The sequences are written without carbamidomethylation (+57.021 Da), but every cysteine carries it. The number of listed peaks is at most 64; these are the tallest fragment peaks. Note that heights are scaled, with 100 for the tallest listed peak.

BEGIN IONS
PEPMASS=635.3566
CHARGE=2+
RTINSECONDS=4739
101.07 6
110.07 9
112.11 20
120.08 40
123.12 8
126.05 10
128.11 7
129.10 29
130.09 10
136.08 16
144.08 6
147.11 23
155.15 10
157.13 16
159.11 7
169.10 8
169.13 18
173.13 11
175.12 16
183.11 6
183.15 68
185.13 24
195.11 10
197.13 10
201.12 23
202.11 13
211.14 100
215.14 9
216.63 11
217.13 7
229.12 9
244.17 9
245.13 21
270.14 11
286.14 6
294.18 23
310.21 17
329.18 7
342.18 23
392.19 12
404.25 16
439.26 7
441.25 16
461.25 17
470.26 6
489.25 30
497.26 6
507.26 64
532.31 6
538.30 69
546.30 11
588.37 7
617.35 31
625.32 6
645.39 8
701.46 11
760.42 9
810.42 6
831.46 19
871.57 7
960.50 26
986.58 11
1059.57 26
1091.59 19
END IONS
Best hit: (+26.02)-IAVEADLQGLSK (fairly confident, 85%); else other (doubtful, 15%)
Intensity explained: 35%
Cleavages seen: 8 of 11
Source protein: Keratin, type I cytoskeletal 20 (Krt20, Q9D312)
Protein's organism: Mus musculus
Observed mass: 1268.699 Da
Order not shown by the fragments: I1-A2, G9-S11
Ions assigned:
imm(Q) 101.07
a_1+ 112.11
y_1-H2O+ 129.10
y_1-NH3+ 130.09
y_1+ 147.11
a_2+ 183.15
b_2+ 211.14
b_3+ 310.21
y_4+ 404.25
b_4+ 439.26
y_5+ 532.31
b_6+ 625.32
y_6+ 645.39
y_7+ 760.42
y_8+ 831.46
y_9+ 960.50
y_10+ 1059.57

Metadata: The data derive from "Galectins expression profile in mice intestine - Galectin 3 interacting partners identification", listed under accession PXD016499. The sample derives from Mus musculus. The sample: strain: C57BL/6; material: jejunum enterocytes. The sample was digested using trypsin. Note that fragmentation was by HCD.